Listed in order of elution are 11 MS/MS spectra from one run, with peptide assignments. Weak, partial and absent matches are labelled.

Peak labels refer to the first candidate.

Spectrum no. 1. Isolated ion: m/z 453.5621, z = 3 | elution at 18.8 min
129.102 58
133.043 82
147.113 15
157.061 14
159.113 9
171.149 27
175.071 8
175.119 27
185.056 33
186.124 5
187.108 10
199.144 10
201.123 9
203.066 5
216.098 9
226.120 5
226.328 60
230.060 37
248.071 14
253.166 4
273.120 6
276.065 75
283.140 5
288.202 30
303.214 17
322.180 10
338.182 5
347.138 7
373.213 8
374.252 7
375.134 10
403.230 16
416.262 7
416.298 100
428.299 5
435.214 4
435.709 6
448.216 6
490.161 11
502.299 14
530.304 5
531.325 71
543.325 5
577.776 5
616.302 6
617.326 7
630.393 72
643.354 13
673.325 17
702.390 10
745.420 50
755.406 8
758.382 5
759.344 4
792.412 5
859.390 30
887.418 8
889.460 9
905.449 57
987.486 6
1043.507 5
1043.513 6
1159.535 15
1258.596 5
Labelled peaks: 175.12 [y1 +R], 303.21 [y2 +K], 374.25 [y3 +A], 643.35 [y6 +GPD], 322.18 [y6 2+], 758.38 [y7 +D], 887.42 [y8 +E], 1043.51 [y10 +GV], 1258.60 [y12 +SQ], 187.11 [b2 +VS], 435.21 [y8-H2O 2+], 577.78 [y11-NH3 2+], 159.11 [a2]
Proposed peptides: {"VSQGVEDGPDAKR at M+1": "90%"}

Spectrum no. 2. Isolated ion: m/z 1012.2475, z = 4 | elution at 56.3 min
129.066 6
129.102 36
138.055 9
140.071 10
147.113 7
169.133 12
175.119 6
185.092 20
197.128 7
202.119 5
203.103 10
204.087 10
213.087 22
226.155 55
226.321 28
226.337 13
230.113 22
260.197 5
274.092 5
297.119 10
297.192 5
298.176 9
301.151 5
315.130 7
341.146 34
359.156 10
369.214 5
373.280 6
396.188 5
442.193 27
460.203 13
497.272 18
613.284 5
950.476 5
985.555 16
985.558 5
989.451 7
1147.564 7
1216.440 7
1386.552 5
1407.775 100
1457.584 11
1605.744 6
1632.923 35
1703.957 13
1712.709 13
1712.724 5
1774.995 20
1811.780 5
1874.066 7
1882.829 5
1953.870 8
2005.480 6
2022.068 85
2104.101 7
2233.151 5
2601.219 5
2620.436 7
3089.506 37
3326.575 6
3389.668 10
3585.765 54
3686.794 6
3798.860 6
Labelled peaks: 147.11 [y1 +K], 260.20 [y2 +L], 373.28 [y3 +I], 985.56 [y8], 1407.78 [y12], 1632.92 [y14 +PK], 1703.96 [y15 +A], 1775.00 [y16 +A], 1874.07 [y17 +V], 2104.10 [y19 +DD], 2233.15 [y20 +E], 3089.51 [y27], 3389.67 [y30 +TAQ], 3585.77 [y32 +PV], 3686.79 [y33 +T], 359.16 [b3 +ETQ], 460.20 [b4 +T], 129.10 [y1-H2O], 213.09 [b2-H2O], 341.15 [b3-H2O], 442.19 [b4-H2O], 203.10 [a2], 169.13 [int(PV-CO)], 197.13 [int(PV)], 202.12 [int(TQ-CO)], 226.16 [int(PK)], 230.11 [int(TQ)], 297.19 [int(APK)], 298.18 [int(TPV)], 301.15 [int(TAQ)], 369.21 [int(PVTA)], 497.27 [int(PVTAQ)], 613.28 [int(PEEEK)]
Proposed peptides: {"ETQTPVTAQPKEDEEEEDDVAAPKPPVEPEEEKILK at M+1": "90%"}

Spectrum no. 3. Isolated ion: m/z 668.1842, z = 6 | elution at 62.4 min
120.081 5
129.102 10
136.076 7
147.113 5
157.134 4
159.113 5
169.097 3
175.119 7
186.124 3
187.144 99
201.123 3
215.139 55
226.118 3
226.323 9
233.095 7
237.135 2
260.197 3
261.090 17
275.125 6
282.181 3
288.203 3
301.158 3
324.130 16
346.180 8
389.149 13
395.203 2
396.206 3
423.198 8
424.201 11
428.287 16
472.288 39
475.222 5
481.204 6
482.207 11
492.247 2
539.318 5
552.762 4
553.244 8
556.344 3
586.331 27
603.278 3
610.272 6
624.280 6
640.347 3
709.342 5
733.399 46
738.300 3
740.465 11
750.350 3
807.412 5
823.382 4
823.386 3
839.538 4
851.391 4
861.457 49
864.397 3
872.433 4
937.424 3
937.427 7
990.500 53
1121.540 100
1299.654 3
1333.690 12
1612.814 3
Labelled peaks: 147.11 [y1 +K], 260.20 [y2 +L], 428.29 [y4 +PA], 556.34 [y5 +Q], 740.47 [y7 +AL], 839.54 [y8 +V], 275.13 [b2 +HH], 610.27 [b5 +ATY], 709.34 [b6 +V], 823.39 [b7 +N], 937.43 [b8 +N], 129.10 [y1-H2O], 539.32 [y5-NH3], 136.08 [imm. Y]
Proposed peptides: {"HHATYVNNLNVTEEKYHEALAKGDVTTQVALQPALK at M+1": "85%"}

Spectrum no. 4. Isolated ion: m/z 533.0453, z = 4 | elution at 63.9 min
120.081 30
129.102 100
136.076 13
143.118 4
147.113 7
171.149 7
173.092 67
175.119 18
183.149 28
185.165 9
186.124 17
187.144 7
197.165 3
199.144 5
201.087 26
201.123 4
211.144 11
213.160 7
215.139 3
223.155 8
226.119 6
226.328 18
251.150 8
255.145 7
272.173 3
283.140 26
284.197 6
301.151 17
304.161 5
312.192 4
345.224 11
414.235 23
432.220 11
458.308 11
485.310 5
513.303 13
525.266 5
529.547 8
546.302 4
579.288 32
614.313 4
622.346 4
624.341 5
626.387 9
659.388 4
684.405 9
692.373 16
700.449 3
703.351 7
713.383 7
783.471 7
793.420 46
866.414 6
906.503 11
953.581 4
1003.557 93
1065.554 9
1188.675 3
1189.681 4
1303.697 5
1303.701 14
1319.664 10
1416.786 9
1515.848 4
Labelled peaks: 175.12 [y1 +R], 304.16 [y2 +E], 432.22 [y3 +Q], 579.29 [y4 +F], 692.37 [y5 +I], 793.42 [y6 +T], 906.50 [y7 +I], 1003.56 [y8 +P], 1188.68 [y10 +GK], 201.09 [b2 +AE], 614.31 [b6], 713.38 [b7 +V], 173.09 [a2], 183.15 [int(PI-CO)], 185.17 [int(LV-CO)], 186.12 [int(GK)], 187.14 [int(IT-CO)], 211.14 [int(PI)], 213.16 [int(LV)], 215.14 [int(IT)], 301.15 [int(N[Deamidated]GK)], 312.19 [int(PIT)], 414.24 [int(N[Deamidated]GKL)], 120.08 [imm. F], 1189.68 [y10 isotope]
Proposed peptides: {"AEN[Deamidated]GKLVNNGKPITIFQER": "80%", "AENGKLVNNGKPITIFQER at M+1": "10%"}

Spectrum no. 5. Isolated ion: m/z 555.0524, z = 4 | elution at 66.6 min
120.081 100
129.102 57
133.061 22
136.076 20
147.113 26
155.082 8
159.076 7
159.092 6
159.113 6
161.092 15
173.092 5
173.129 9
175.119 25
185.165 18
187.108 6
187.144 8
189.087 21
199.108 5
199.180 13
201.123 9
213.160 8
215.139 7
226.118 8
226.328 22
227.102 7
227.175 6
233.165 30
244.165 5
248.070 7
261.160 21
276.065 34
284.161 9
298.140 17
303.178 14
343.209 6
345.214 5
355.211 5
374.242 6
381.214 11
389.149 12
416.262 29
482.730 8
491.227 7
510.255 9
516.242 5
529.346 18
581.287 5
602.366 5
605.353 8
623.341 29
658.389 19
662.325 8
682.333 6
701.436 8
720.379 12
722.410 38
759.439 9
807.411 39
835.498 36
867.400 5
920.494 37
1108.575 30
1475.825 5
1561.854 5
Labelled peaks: 175.12 [y1 +R], 303.18 [y2 +Q], 416.26 [y3 +L], 529.35 [y4 +I], 658.39 [y5 +E], 759.44 [y6 +T], 261.16 [b2 +FL], 374.24 [b3 +L], 233.17 [a2], 120.08 [imm. F]
Proposed peptides: {"FLLIN[Deamidated]RKEEDQATEILQR": "70%", "FLLINRKEEDQ[Deamidated]ATEILQR": "20%"}

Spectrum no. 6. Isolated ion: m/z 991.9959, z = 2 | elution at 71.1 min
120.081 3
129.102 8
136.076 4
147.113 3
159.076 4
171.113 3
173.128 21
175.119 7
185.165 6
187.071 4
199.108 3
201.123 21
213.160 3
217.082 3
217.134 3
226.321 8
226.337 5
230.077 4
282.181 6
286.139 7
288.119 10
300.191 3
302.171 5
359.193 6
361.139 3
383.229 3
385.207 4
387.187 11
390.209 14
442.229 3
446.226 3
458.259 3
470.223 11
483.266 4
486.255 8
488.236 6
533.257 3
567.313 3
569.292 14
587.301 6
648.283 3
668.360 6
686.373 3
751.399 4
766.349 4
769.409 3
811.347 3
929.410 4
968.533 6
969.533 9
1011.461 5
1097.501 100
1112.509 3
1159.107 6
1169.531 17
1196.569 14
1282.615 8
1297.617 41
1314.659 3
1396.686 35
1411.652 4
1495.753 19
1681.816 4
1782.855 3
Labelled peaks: 175.12 [y1 +R], 390.21 [y3 +SQ], 766.35 [y6 +FND], 929.41 [y7 +Y], 1097.50 [y9 +PA], 1196.57 [y10 +V], 1297.62 [y11 +T], 1396.69 [y12 +V], 1495.75 [y13 +V], 1681.82 [y15 +N[Deamidated]A], 1782.86 [y16 +T], 201.12 [b2 +TV], 302.17 [b3 +T], 488.24 [b5 +N[Deamidated]A], 587.30 [b6 +V], 686.37 [b7 +V], 470.22 [b5-H2O], 569.29 [b6-H2O], 668.36 [b7-H2O], 769.41 [b8-H2O], 173.13 [a2], 159.08 [int(N[Deamidated]A-CO)], 171.11 [int(AV)], 187.07 [int(N[Deamidated]A)], 217.08 [int(TN[Deamidated])], 230.08 [int(ND)], 282.18 [int(VVT-H2O)], 286.14 [int(N[Deamidated]AV)], 288.12 [int(TN[Deamidated]A)], 300.19 [int(VVT)], 385.21 [int(N[Deamidated]AVV)], 387.19 [int(VTN[Deamidated]A)], 120.08 [imm. F], 136.08 [imm. Y]
Proposed peptides: {"TVTN[Deamidated]AVVTVPAYFNDSQR": "98%"}

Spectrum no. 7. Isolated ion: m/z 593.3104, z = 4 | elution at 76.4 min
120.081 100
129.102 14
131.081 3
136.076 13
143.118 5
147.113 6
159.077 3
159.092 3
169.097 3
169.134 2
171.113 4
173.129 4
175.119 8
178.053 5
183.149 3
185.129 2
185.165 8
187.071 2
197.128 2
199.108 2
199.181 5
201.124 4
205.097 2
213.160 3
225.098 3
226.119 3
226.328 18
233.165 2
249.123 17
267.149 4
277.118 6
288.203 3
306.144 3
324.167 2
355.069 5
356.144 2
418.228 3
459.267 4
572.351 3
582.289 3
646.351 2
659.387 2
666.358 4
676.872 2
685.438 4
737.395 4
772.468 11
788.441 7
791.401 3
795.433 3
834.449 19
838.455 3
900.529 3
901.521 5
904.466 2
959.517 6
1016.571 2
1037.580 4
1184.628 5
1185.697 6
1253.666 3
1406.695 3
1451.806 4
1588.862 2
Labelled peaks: 175.12 [y1 +R], 288.20 [y2 +I], 459.27 [y4 +GN], 572.35 [y5 +L], 685.44 [y6 +L], 772.47 [y7 +S], 900.53 [y8 +Q], 1037.58 [y9 +H], 1253.67 [y11 +SQ[Deamidated]], 676.87 [y12 2+ +V], 1451.81 [y13 +V], 1588.86 [y14 +H], 838.46 [y15 2+ +S], 277.12 [b2 +FE], 959.52 [y17-H2O 2+], 249.12 [a2], 131.08 [int(SA-CO)], 143.12 [int(LG-CO)], 159.08 [int(SA)], 171.11 [int(LG)], 173.13 [int(LS-CO)], 201.12 [int(LS)], 225.10 [int(SH)], 306.14 [int(SAF)], 324.17 [int(SHV)], 120.08 [imm. F]
Proposed peptides: {"FESAFLSHVVSQ[Deamidated]HQSLLGNIR": "85%", "FESAFLSHVVSQHQ[Deamidated]SLLGNIR": "10%"}

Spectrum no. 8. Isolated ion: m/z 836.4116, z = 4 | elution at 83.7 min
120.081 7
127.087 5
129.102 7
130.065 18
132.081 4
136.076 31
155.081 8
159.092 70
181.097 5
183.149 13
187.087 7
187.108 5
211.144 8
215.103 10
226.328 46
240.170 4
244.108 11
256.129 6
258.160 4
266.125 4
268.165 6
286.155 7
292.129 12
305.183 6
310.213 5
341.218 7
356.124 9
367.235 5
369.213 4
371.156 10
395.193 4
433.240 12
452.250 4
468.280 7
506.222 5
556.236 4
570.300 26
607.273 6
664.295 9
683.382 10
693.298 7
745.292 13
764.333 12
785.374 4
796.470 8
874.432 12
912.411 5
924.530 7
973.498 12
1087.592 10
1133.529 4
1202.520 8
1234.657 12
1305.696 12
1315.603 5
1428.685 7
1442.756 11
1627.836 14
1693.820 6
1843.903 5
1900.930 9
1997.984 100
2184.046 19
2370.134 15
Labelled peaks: 305.18 [y3 +GTK], 433.24 [y4 +Q], 570.30 [y5 +H], 683.38 [y6 +I], 796.47 [y7 +L], 924.53 [y8 +Q], 1087.59 [y9 +Y], 1234.66 [y10 +F], 1305.70 [y11 +A], 1442.76 [y12 +H], 1627.84 [y14 +GQ], 1843.90 [y16 +TN[Deamidated]], 1900.93 [y17 +G], 1997.98 [y18 +P], 2184.05 [y20 +GE], 2370.13 [y21 +W], 215.10 [b2 +VD], 506.22 [b4 +YQ], 607.27 [b5 +T], 664.30 [b6 +G], 874.43 [b8 +PI], 973.50 [b9 +V], 129.10 [y1-H2O], 187.11 [a2], 127.09 [int(GP-CO)], 155.08 [int(GP)], 183.15 [int(PI-CO)], 211.14 [int(PI)], 244.11 [int(WG)], 256.13 [int(TGP)], 258.16 [int(VW-CO)], 266.13 [int(QH)], 268.17 [int(GPI)], 286.16 [int(VW)], 292.13 [int(YQ)], 310.21 [int(PIV)], 367.24 [int(GPIV)], 369.21 [int(TGPI)], 371.16 [int(PGTN[Deamidated])], 556.24 [int(PGTN[Deamidated]GQ)], 120.08 [imm. F], 136.08 [imm. Y], 159.09 [imm. W]
Proposed peptides: {"VDYQTGPIVWGEPGTN[Deamidated]GQHAFYQLIHQGTK": "95%"}

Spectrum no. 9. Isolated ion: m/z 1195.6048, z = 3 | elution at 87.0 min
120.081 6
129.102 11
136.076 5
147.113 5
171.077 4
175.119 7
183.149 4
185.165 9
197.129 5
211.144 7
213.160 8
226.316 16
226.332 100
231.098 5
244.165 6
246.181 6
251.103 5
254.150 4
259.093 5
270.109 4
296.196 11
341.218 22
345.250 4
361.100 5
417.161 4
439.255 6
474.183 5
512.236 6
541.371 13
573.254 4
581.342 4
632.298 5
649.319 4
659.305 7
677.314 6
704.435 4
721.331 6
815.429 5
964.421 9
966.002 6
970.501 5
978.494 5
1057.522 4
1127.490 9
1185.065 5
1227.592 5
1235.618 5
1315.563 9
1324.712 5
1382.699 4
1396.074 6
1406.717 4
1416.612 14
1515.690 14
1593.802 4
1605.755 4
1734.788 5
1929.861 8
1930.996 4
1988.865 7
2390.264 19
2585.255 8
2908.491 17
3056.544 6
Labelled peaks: 147.11 [y1 +K], 246.18 [y2 +V], 345.25 [y3 +V], 541.37 [y5 +PV], 704.44 [y6 +Y], 1324.71 [y12], 1931.00 [y17], 966.00 [y17 2+], 1235.62 [y21 2+], 2585.26 [y22 +D], 2908.49 [y25 +PLI], 677.31 [b6], 129.10 [y1-H2O], 254.15 [b3-H2O], 512.24 [b5-H2O], 659.31 [b6-H2O], 1057.52 [b18-H2O 2+], 244.17 [a3], 649.32 [a6], 296.20 [int(PVV)], 417.16 [int(GTEE)], 439.26 [int(PLID)], 120.08 [imm. F], 136.08 [imm. Y]
Proposed peptides: {"LGTEEFPLIDQTFYPN[Deamidated]HKEMLSSTTYPVVVK": "80%"}

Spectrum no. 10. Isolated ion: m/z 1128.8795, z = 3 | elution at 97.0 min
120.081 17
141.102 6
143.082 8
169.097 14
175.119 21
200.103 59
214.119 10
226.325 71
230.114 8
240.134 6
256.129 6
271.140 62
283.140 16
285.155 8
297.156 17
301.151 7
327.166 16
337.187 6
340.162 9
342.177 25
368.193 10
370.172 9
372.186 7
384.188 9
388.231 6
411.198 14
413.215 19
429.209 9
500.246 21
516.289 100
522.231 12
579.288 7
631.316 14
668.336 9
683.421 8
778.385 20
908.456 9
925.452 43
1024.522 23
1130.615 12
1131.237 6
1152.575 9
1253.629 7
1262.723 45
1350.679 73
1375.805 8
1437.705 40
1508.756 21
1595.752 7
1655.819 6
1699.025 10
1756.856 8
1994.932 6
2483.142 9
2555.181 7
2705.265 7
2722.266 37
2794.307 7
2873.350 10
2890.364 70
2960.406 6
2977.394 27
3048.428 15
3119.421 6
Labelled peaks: 1437.71 [y33 2+], 143.08 [b2 +AA], 240.13 [b3 +P], 327.17 [b4 +S]
Proposed peptides: {"AAPSPSGGGGSGGGGGTPGPIGPPASGHPAVSSM[Oxidation]Q[Deamidated]GKRK": "55%", "AQTGTRC[Carbamidomethyl]DIRM[Oxidation]TQTPASLSASLGESVTITC[Carbamidomethyl]R": "10%"}

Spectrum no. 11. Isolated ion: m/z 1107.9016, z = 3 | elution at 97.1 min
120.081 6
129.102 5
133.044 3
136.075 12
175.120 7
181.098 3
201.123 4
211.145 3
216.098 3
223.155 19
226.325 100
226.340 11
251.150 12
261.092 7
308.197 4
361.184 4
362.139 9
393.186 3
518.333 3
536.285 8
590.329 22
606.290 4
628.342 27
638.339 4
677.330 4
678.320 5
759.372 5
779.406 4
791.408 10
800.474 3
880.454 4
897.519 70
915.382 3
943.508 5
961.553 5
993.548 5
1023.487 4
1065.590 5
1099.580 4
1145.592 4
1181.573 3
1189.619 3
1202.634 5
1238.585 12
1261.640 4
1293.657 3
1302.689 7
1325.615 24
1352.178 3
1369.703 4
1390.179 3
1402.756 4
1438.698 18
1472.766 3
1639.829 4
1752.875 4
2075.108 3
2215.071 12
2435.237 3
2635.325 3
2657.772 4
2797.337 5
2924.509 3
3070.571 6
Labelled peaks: 606.29 [y5], 677.33 [y6 +A], 3070.57 [y29], 251.15 [b2 +HI], 915.38 [b8], 129.10 [y1-H2O], 1099.58 [y11-NH3], 223.16 [a2], 120.08 [imm. F], 133.04 [imm. C(cam)]
Proposed peptides: {"HIFGESDELIGQKVNHALSEGLGVIAC[Carbamidomethyl]IGEK at M+1": "25%", "HIFGESDELIGQKVN[Deamidated]HALSEGLGVIAC[Carbamidomethyl]IGEK": "20%", "HIFGESDELIGQ[Deamidated]KVNHALSEGLGVIAC[Carbamidomethyl]IGEK": "5%"}

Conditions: Sample source (organism): Rattus norvegicus. Sample conditions: strain: Brown Norway; material: visual cortex; treatment: orchiectomy. Enzyme: trypsin. Acquisition was done on Orbitrap Exploris 480.